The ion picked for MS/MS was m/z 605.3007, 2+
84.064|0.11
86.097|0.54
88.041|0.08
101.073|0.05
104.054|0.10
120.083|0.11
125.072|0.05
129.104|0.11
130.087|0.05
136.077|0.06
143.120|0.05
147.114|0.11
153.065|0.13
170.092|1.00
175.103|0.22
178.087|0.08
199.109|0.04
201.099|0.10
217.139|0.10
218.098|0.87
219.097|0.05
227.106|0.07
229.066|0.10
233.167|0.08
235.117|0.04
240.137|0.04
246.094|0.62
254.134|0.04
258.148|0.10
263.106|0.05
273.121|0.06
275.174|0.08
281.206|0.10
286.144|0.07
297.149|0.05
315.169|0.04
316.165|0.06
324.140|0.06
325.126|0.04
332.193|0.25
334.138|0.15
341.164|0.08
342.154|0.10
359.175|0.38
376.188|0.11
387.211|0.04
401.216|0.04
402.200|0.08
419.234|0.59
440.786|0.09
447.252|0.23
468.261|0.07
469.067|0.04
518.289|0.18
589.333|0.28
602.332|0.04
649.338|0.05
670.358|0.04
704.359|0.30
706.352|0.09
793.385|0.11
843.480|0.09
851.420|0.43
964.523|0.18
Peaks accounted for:
| m/z | ion |
|---|---|
| 86.097 | immonium L/I |
| 88.041 | immonium D |
| 104.054 | immonium M |
| 120.083 | immonium F |
| 129.104 | y1-H2O |
| 130.087 | y1-NH3 |
| 147.114 | y1 |
| 218.098 | a2 |
| 229.066 | b2-NH3 |
| 246.094 | b2 |
| 258.148 | y2-NH3 |
| 273.121 | int SGQ |
| 275.174 | y2 |
| 315.169 | y3-NH3 |
| 332.193 | y3 |
| 334.138 | int FDA |
| 341.164 | b3-H2O |
| 342.154 | b3-NH3 |
| 359.175 | b3 |
| 376.188 | int LFD |
| 401.216 | y4-H2O |
| 402.200 | y4-NH3 |
| 518.289 | y5 |
| 589.333 | y6 |
| 704.359 | y7 |
| 851.420 | y8 |
| 964.523 | y9 |
Best candidate: NMLFDAVSGQK, secure
Mods: none
Formula: C52H84N14O17S
Monoisotopic mass: 1208.5860 Da
Mass error: +0.7 ppm
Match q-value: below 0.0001
Protein: Maltooligosaccharide ABC transporter solute-binding lipoprotein (malX, P59213)
Taxon: Streptococcus pneumoniae

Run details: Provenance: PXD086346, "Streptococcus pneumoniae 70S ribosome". Origin (species): Streptococcus pneumoniae TIGR4. Conditions of this sample: strain: TIGR4; material: purified 70S ribosome; extract: in-gel trypsin digest, three gel slices. For digestion, trypsin was used. Spectra were acquired on Q Exactive HF.